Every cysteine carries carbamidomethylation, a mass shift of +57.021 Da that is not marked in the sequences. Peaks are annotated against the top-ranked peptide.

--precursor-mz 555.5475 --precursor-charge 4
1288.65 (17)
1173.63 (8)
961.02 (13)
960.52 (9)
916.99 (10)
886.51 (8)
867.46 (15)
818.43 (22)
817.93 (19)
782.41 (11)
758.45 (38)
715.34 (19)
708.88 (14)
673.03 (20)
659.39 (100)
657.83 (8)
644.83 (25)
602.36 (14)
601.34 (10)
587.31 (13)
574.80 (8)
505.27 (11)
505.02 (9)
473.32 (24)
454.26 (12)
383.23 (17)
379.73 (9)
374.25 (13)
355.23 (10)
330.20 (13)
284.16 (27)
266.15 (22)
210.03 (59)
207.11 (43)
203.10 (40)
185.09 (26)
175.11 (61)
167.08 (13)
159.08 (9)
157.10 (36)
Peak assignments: 374.25 y3 +AKR; 473.32 y4 +V; 602.36 y5 +E; 659.39 y6 +G; 330.20 y6^2; 758.45 y7 +V; 379.73 y7^2; 886.51 y8 +Q; 1173.63 y11 +GET; 587.31 y11^2; 1288.65 y12 +N(deam); 644.83 y12^2; 708.88 y13^2 +K; 782.41 y14^2 +F; 817.93 y15^2 +A; 867.46 y16^2 +V; 916.99 y17^2 +V; 960.52 y18^2 +S; 673.03 y19^3 +P; 505.02 y19^4; 203.10 b2 +TT; 185.09 b2-H2O; 175.11 a2; 157.10 int. VG; 266.15 int. PSV-H2O; 284.16 int. PSV; 383.23 int. PSVV; 454.26 int. PSVVA; 601.34 int. PSVVAF; 505.27 y19^4+i; 818.43 y15^2+i; 961.02 y18^2+i
Proposed peptide: TTPSVVAFKN(deam)GETQVGEVAKR (confidence 0.99)
Modifications: deamidation on N10
Molecular formula: C96H159N27O33
Theoretical neutral mass: 2218.1594 Da
Share of listed intensity explained: 80%
Bond coverage: 15 of 20
From protein: Chaperone protein DnaK (dnaK, P45554)
Neutral mass: 2218.161 Da

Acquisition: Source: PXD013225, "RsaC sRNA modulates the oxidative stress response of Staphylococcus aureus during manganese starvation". Sample origin: Staphylococcus aureus. The sample: material: cytoplasmic proteins; method: label-free nanoLC-MS/MS. Cleaved with trypsin.